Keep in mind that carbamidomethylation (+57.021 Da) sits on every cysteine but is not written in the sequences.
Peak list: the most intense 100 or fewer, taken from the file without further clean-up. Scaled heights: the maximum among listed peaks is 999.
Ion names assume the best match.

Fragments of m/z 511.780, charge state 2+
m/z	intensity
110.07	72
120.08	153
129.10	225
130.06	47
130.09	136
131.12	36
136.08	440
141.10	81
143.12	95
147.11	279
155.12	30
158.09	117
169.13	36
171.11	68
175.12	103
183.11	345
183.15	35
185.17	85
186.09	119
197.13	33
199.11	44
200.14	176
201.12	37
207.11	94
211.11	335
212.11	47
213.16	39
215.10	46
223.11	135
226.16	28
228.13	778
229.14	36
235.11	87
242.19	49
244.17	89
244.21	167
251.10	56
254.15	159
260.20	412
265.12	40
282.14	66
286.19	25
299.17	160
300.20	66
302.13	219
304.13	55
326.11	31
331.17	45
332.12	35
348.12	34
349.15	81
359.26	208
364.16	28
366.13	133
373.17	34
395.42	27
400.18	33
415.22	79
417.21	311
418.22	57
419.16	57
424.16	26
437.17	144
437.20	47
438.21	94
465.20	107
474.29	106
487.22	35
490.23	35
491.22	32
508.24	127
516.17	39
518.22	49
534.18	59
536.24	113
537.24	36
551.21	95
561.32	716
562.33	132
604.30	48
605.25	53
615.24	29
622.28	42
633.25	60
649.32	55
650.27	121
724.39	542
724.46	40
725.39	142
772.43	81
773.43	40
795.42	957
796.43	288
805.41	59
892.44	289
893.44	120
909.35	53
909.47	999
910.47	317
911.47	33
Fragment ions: 147.11 y1 | 260.20 y2 | 359.26 y3 | 474.29 y4 | 561.32 y5 | 724.39 y6 | 795.42 y7 | 909.47 y8 | 228.13 b2 | 299.17 b3 | 129.10 y1-H2O | 130.09 y1-NH3 | 242.19 y2-H2O | 892.44 y8-NH3 | 211.11 b2-NH3 | 282.14 b3-NH3 | 200.14 a2 | 158.09 int. NA-CO | 185.17 int. VL-CO | 186.09 int. NA | 207.11 int. AY-CO | 213.16 int. VL | 215.10 int. DV | 223.11 int. YS-CO | 235.11 int. AY | 251.10 int. YS | 302.13 int. SDV | 348.12 int. YSD-H2O | 349.15 int. NAY | 366.13 int. YSD | 415.22 int. SDVL | 437.17 int. AYSD | 465.20 int. YSDV | 136.08 Imm-Y | 212.11 b2-NH3 iso1 | 229.14 b2 iso1 | 562.33 y5 iso1 | 725.39 y6 iso1 | 796.43 y7 iso1 | 893.44 y8-NH3 iso1 | 910.47 y8 iso1 | 911.47 y8 iso2
Interpretation: INAYSDVLK [0.99]
Chemical formula: C46H75N11O15
Intensity explained: 71%
Neutral mass: 1021.545 Da
Stretches of unproven order: none

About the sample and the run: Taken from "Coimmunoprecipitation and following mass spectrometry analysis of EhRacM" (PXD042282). The origin of the sample is Entamoeba histolytica HM-1:IMSS. Sample details: strain: HM-1:IMSS; material: trophozoites; genotype: empty vector (pEhEx-HA mock); treatment: DSP crosslinking; medium: BIS medium; extract: anti-HA co-immunoprecipitation eluate. The peptides come from proteins digested with trypsin. Mass spectrometer: Orbitrap Fusion Lumos.